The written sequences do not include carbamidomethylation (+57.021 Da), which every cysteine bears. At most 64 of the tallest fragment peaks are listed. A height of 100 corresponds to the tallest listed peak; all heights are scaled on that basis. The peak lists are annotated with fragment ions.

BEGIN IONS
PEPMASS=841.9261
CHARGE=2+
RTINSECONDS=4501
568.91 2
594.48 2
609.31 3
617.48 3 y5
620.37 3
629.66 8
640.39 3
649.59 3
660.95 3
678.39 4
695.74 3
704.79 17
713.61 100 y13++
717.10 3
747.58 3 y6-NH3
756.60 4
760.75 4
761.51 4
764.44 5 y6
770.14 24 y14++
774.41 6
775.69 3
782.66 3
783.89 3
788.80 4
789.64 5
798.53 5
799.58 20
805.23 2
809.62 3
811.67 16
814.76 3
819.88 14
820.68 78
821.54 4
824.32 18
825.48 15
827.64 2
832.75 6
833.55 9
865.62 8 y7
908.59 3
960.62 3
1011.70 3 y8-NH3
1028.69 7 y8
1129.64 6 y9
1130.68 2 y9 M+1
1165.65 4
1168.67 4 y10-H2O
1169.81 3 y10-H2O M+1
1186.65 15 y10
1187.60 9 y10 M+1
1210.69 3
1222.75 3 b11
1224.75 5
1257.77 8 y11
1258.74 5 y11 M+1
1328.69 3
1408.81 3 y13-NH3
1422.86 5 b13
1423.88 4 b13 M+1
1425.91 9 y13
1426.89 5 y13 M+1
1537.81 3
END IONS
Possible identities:
  [+43.0058]-TLPAAGTYTFRAENK: 85%
PTMs: carbamylation on the N-terminus
Chemical formula: C74H115N21O24
Calculated mass: 1681.8424 Da
Precursor mass error: -2.8 ppm
Bond coverage: 11 of 14
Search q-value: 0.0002
Neutral mass: 1681.838 Da
Residues the ladder does not order: P3-A4, A12-E13, N14-K15

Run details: Organism(s): Bacillus subtilis subsp. subtilis str. 168. Experimental condition: strain: 168 trp+; material: cells; extract: Lys-C digest; method: LTQ Orbitrap Elite, CID. Fragmentation: CID. Expect fragment mass errors of up to 0.5 m/z.